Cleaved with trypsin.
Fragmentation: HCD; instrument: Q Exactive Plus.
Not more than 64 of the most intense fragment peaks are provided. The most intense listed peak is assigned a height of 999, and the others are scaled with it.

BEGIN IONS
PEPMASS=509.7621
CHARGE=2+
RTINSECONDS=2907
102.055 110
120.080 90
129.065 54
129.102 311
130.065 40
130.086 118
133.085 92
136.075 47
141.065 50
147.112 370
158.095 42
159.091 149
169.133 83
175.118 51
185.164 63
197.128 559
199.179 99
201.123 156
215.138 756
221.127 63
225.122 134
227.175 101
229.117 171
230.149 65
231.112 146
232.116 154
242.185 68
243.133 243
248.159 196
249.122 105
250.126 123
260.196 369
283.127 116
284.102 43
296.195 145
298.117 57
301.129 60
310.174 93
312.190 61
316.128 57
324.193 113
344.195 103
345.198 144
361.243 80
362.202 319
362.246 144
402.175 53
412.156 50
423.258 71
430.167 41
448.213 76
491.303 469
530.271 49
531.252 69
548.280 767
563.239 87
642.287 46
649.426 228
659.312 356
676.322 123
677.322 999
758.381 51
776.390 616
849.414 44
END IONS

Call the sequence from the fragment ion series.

For precursor m/z 509.7621 and charge 2+: neutral mass 1017.510 Da.

The y series is read from the C-terminus and starts from water plus a proton (19.018):
y1 147.112: +128.094 = K
y2 248.159: +101.047 = T
y3 362.202: +114.043 = N
y4 548.280: +186.078 = W
y5 677.322: +129.042 = E
y6 776.390: +99.068 = V
What is left from the last y ion to MH+: 242.13 = a gap that could be E + L/I, or K + N

That gives [242.13 Da]VEWNTK; these steps do not settle the rest.

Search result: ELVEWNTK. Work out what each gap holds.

Gap 242.13 -> EL (242.127)
Whole peptide: calculated 1017.513 Da, measured 1017.510.

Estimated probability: 99%
Marked peaks:
- 102.055: a1
- 129.102: y1-H2O
- 130.086: y1-NH3
- 147.112: y1
- 159.091: imm W
- 201.123: internal-VE-CO
- 215.138: a2
- 225.122: b2-H2O
- 229.117: internal-VE
- 230.149: y2-H2O
- 243.133: b2
- 248.159: y2
- 298.117: internal-EW-H2O
- 301.129: internal-WN
- 316.128: internal-EW
- 324.193: b3-H2O
- 344.195: y3-H2O
- 362.202: y3
- 402.175: internal-WNT
- 530.271: y4-H2O
- 531.252: y4-NH3
- 548.280: y4
- 659.312: y5-H2O
- 677.322: y5
- 758.381: y6-H2O
- 776.390: y6